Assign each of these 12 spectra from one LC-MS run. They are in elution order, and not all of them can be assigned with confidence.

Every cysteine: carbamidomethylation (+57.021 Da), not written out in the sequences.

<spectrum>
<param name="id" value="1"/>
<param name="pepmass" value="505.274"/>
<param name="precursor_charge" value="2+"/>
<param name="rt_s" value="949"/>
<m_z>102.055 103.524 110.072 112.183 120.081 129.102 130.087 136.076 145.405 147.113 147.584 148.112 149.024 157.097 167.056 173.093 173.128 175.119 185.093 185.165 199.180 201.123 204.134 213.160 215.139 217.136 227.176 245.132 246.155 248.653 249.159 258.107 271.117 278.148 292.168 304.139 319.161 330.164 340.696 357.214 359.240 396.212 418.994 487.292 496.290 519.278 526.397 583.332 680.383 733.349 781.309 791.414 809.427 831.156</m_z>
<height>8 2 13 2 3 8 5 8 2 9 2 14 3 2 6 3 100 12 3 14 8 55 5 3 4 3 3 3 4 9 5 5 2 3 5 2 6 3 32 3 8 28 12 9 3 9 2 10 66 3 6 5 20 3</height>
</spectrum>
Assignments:
  175.119 y1 +R
  246.155 y2 +A
  359.240 y3 +L
  496.290 y4 +H
  248.653 y4++
  583.332 y5 +S
  292.168 y5++
  680.383 y6 +P
  340.696 y6++
  809.427 y7 +E
  201.123 b2 +SL
  330.164 b3 +E
  791.414 y7-H2O
  396.212 y7-H2O++
  173.128 a2
  157.097 internal PS-CO
  185.093 internal PS
  102.055 immonium E
  110.072 immonium H
What it could be: {"SLEPSHLAR": "99%"}
Calculated mass: 1008.5352 Da | Observed mass: 1008.533 Da | Specificity: one end was not made by the enzyme | Order not fixed by the main ion series: S1-L2

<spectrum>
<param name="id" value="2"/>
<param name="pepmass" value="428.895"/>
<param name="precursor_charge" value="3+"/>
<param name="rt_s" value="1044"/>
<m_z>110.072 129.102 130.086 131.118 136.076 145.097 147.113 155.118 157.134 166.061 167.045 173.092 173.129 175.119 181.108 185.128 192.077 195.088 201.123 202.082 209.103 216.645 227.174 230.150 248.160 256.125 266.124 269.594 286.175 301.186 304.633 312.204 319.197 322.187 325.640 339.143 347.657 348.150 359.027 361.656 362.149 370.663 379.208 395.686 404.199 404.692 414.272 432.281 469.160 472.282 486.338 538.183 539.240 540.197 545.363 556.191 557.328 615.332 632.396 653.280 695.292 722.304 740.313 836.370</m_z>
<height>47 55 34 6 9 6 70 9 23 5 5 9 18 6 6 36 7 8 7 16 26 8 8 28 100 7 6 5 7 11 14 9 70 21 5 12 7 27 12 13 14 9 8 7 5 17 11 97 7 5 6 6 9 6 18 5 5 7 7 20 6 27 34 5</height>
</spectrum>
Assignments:
  147.113 y1 +K
  248.160 y2 +T
  319.197 y3 +A
  432.281 y4 +L
  216.645 y4++
  545.363 y5 +I
  632.396 y6 +S
  185.128 b2 +IA
  322.187 b3 +H
  379.208 b4 +G
  539.240 b5 +C
  653.280 b6 +N
  740.313 b7 +S
  370.663 b7++
  129.102 y1-H2O
  130.086 y1-NH3
  230.150 y2-H2O
  301.186 y3-H2O
  414.272 y4-H2O
  722.304 b7-H2O
  361.656 b7-H2O++
  362.149 b7-NH3++
  836.370 b8-NH3
  157.134 a2
  145.097 internal AT-CO
  173.092 internal AT
  173.129 internal SI-CO
  181.108 internal AH-CO
  195.088 internal HG
  201.123 internal SI
  202.082 internal NS
  209.103 internal AH
  227.174 internal IL
  266.124 internal AHG
  286.175 internal LAT
  469.160 internal HGCN
  110.072 immonium H
What it could be: {"IAHGCNSILATK": "99%"}
Calculated mass: 1283.6656 Da | Observed mass: 1283.663 Da | Specificity: one end was not made by the enzyme | Order not fixed by the main ion series: I1-A2

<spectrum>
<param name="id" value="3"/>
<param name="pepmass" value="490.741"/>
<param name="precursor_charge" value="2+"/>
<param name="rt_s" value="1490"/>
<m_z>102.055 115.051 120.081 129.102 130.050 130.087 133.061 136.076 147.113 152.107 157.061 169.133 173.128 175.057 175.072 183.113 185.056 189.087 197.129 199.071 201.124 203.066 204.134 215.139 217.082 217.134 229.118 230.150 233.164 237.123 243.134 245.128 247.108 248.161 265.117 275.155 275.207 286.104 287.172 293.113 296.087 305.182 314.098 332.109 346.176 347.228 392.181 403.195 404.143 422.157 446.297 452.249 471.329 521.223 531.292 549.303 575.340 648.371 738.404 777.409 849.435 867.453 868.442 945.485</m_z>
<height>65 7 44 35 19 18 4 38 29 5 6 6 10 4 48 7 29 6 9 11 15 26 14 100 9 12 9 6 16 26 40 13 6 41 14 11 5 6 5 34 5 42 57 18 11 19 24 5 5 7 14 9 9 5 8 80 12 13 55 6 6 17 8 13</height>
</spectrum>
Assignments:
  147.113 y1 +K
  204.134 y2 +G
  305.182 y3 +T
  452.249 y4 +F
  549.303 y5 +P
  275.155 y5++
  648.371 y6 +V
  777.409 y7 +E
  203.066 b2 +DS
  332.109 b3 +E
  129.102 y1-H2O
  130.087 y1-NH3
  287.172 y3-H2O
  531.292 y5-H2O
  185.056 b2-H2O
  314.098 b3-H2O
  175.072 a2
  346.176 internal PFT
  403.195 internal PFTG
  102.055 immonium E
  120.081 immonium F
What it could be: {"DSEVPFTGK isolated at M+1": "99%"}
Calculated mass: 978.4658 Da | Observed mass: 979.467 Da (M+1 peak) | Order not fixed by the main ion series: D1-S2

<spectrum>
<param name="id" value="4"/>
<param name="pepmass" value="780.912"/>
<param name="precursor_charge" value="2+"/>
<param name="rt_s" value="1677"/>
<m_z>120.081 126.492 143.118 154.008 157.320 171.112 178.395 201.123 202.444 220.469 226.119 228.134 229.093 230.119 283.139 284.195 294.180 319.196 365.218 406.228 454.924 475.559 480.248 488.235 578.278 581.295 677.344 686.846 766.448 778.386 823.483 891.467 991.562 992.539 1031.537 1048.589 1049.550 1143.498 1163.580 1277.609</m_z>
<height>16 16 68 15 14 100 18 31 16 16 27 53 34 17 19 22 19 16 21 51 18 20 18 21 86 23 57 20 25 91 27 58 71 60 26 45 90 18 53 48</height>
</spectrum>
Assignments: no assignments
What it could be: none found
Observed mass: 1559.809 Da

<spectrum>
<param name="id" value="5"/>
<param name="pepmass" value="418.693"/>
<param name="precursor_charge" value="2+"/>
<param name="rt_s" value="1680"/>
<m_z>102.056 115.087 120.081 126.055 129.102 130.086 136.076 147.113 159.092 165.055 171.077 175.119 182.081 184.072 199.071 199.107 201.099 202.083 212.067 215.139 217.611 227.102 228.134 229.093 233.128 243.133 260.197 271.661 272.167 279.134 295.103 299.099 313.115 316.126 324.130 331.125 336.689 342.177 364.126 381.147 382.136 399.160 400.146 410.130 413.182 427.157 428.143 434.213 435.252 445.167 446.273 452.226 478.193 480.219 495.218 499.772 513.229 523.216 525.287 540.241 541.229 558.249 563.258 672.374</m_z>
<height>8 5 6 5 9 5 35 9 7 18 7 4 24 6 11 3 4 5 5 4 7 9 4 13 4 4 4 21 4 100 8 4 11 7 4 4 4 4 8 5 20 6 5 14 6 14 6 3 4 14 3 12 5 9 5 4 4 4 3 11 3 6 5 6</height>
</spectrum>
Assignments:
  182.081 y1 +Y
  279.134 y2 +P
  331.125 b3 +ESN
  445.167 b4 +N
  558.249 b5 +L
  199.071 b2-H2O
  313.115 b3-H2O
  427.157 b4-H2O
  428.143 b4-NH3
  540.241 b5-H2O
  541.229 b5-NH3
  102.056 a1
  184.072 internal SN-H2O
  201.099 internal NN-CO
  202.083 internal SN
  228.134 internal NL
  229.093 internal NN
  316.126 internal SNN
  342.177 internal NNL
  136.076 immonium Y
What it could be: {"ESNNLPY": "95%"}
Calculated mass: 835.3712 Da | Observed mass: 835.371 Da | Specificity: one end was not made by the enzyme | Order not fixed by the main ion series: E1-N3

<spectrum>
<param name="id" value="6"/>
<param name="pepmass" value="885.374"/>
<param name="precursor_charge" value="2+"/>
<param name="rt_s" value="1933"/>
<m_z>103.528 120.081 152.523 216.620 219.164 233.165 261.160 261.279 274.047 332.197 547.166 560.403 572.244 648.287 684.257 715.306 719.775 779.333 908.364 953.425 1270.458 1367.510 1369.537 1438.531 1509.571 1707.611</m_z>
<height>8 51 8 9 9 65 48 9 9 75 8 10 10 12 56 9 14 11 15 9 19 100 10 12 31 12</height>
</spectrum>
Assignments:
  648.287 y6
  779.333 y7 +M
  908.364 y8 +E
  1270.458 y11 +SCD
  1367.510 y12 +P
  684.257 y12++
  1438.531 y13 +A
  719.775 y13++
  1509.571 y14 +A
  261.160 b2 +FI
  332.197 b3 +A
  233.165 a2
  120.081 immonium F
What it could be: {"FIAAPSCDEMGNMNGR": "90%"}
Calculated mass: 1768.7331 Da | Observed mass: 1768.733 Da | Specificity: one end was not made by the enzyme | Order not fixed by the main ion series: F1-I2, S6-D8, G11-R16

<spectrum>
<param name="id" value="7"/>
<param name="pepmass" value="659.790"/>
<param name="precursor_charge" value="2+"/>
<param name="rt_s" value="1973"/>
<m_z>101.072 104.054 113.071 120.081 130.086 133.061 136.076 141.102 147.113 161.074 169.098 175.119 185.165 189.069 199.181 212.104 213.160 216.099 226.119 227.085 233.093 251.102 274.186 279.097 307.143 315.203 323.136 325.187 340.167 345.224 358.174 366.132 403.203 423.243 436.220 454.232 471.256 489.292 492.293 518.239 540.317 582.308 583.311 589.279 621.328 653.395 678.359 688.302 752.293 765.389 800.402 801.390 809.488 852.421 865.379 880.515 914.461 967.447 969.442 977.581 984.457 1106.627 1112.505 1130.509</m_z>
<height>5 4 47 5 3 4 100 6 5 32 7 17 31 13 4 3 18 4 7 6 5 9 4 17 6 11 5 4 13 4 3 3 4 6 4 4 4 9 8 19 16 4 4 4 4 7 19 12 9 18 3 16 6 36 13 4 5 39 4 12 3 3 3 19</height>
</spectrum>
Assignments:
  175.119 y1 +R
  274.186 y2 +V
  345.224 y3 +A
  492.293 y4 +F
  678.359 y6 +GE
  765.389 y7 +S
  852.421 y8 +S
  967.447 y9 +D
  1130.509 y10 +Y
  189.069 b2 +GM
  1112.505 y10-H2O
  161.074 a2
  251.102 internal YD-CO
  279.097 internal YD
  104.054 immonium M
  120.081 immonium F
  136.076 immonium Y
What it could be: {"GMYDSSGEFAVR": "99%"}
Calculated mass: 1317.5660 Da | Observed mass: 1317.565 Da | Specificity: one end was not made by the enzyme | Order not fixed by the main ion series: G1-M2, G7-E8

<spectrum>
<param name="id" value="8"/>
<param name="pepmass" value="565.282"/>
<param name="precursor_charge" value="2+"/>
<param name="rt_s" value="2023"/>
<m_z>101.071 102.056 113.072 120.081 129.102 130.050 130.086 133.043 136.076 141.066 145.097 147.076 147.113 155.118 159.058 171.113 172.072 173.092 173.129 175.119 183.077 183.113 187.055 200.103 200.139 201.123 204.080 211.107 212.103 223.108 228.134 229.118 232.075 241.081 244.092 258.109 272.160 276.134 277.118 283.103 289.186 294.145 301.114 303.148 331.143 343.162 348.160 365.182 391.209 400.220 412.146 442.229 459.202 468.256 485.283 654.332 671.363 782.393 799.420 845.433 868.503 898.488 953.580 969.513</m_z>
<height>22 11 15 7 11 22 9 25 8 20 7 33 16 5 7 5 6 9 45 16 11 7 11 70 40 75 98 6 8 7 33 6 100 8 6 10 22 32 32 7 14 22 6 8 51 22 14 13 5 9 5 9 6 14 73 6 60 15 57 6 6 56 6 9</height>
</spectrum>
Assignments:
  175.119 y1 +R
  485.283 y4 +PNV
  671.363 y5 +W
  799.420 y6 +Q
  898.488 y7 +V
  232.075 b2 +CA
  331.143 b3 +V
  459.202 b4 +Q
  468.256 y4-NH3
  654.332 y5-NH3
  782.393 y6-NH3
  133.043 a1
  204.080 a2
  303.148 a3
  171.113 internal AV
  200.139 internal VQ-CO
  212.103 internal PN
  228.134 internal VQ
  101.071 immonium Q
What it could be: {"CAVQWPNVR": "99%"}
Calculated mass: 1128.5498 Da | Observed mass: 1128.549 Da | Specificity: one end was not made by the enzyme | Order not fixed by the main ion series: C1-A2, P6-V8

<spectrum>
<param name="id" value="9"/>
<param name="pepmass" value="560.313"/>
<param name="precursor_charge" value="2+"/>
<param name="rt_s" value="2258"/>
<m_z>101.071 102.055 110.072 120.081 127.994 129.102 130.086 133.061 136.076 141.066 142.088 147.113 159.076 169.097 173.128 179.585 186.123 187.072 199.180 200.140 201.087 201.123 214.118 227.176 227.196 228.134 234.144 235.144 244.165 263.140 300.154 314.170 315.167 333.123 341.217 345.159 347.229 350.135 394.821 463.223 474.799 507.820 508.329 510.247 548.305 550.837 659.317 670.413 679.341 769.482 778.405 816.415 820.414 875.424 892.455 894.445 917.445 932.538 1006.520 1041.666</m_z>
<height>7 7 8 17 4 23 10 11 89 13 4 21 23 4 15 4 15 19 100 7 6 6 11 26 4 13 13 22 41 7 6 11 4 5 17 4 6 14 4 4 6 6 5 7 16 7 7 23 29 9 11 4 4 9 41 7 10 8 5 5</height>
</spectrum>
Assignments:
  147.113 y1 +K
  234.144 y2 +S
  347.229 y3 +L
  548.305 y5 +SN
  679.341 y6 +M
  778.405 y7 +V
  892.455 y8 +N
  227.176 b2 +LI
  341.217 b3 +N
  129.102 y1-H2O
  130.086 y1-NH3
  875.424 y8-NH3
  199.180 a2
  315.167 internal SNL
  333.123 internal MSN
  345.159 internal NVM
What it could be: {"LINVMSNLSK isolated at M+1": "90%"}
Calculated mass: 1117.6165 Da | Observed mass: 1118.611 Da (M+1 peak) | Order not fixed by the main ion series: S6-N7

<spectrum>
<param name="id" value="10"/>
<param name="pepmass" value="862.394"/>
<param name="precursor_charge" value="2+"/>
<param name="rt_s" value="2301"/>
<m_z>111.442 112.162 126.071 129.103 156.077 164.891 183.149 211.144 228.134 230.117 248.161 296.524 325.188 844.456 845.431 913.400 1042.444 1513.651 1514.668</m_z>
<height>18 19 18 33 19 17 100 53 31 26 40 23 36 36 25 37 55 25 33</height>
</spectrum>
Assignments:
  248.161 y2 +TK
  913.400 y7
  1042.444 y8 +E
  1513.651 y12
  211.144 b2 +PL
  325.188 b3 +N
  129.103 y1-H2O
  183.149 a2
  228.134 internal LN
What it could be: {"PLNEDIEDYCNITK": "90%"}
Calculated mass: 1722.7771 Da | Observed mass: 1722.773 Da | Order not fixed by the main ion series: P1-L2, E4-I6, D8-I12, T13-K14

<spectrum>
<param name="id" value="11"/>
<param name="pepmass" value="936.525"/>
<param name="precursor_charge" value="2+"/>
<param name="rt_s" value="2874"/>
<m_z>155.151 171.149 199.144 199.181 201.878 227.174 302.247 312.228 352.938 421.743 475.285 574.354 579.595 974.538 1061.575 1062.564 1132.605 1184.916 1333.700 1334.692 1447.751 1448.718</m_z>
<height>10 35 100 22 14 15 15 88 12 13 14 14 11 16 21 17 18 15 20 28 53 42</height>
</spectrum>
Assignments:
  475.285 y5
  574.354 y6 +V
  974.538 y10
  1061.575 y11 +S
  1132.605 y12 +A
  1333.700 y15 +GGS
  1447.751 y16 +N
  199.144 b2 +VV
  312.228 b3 +L
  171.149 a2
  199.181 internal LI-CO
  227.174 internal LI
  1334.692 y15 isotope
What it could be: {"VVLINGGSASASEIVSGALK": "90%"}
Calculated mass: 1871.0364 Da | Observed mass: 1871.035 Da | Specificity: one end was not made by the enzyme | Order not fixed by the main ion series: G6-S8, A11-I14, S16-K20

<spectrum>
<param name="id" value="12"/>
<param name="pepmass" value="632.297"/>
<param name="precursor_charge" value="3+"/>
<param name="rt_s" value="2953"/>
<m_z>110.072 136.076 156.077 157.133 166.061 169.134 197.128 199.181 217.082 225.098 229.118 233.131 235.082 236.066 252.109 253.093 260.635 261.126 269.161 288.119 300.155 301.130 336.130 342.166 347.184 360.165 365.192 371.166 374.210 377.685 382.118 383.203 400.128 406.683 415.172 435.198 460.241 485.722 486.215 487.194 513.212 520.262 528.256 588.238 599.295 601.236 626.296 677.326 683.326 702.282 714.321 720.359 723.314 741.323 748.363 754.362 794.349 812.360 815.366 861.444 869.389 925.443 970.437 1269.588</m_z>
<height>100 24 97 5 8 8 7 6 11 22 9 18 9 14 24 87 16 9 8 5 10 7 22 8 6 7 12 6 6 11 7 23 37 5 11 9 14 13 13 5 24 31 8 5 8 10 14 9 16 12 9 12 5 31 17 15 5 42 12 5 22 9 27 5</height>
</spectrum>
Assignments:
  156.077 y1 +H
  269.161 y2 +I
  383.203 y3 +N
  520.262 y4 +H
  260.635 y4++
  683.326 y5 +Y
  342.166 y5++
  754.362 y6 +A
  377.685 y6++
  869.389 y7 +D
  435.198 y7++
  970.437 y8 +T
  485.722 y8++
  1269.588 y11 +DAL
  253.093 b2 +DH
  400.128 b3 +M(+15.99)
  513.212 b4 +I
  626.296 b5 +L
  741.323 b6 +D
  371.166 b6++
  812.360 b7 +A
  406.683 b7++
  925.443 b8 +L
  365.192 y3-H2O
  235.082 b2-H2O
  336.130 b3-CH4SO
  382.118 b3-H2O
  677.326 b6-CH4SO
  723.314 b6-H2O
  748.363 b7-CH4SO
  794.349 b7-H2O
  861.444 b8-CH4SO
  225.098 a2
  217.082 internal TD
  229.118 internal LD
  233.131 internal M(+15.99)I-CO
  252.109 internal HN
  261.126 internal M(+15.99)I
  288.119 internal TDA
  300.155 internal LDA
  301.130 internal YH
  374.210 internal M(+15.99)IL
  415.172 internal YHN
  487.194 internal DAYH
  528.256 internal YHNI
  110.072 immonium H
  136.076 immonium Y
What it could be: {"DHM(+15.99)ILDALTDAYHNIH": "99%"}
Calculated mass: 1893.8679 Da | Observed mass: 1893.869 Da | Specificity: one end was not made by the enzyme | Order not fixed by the main ion series: D1-H2

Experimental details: Digestion enzyme: trypsin. Mass spectrometer: Q Exactive HF. Fragmentation method: HCD.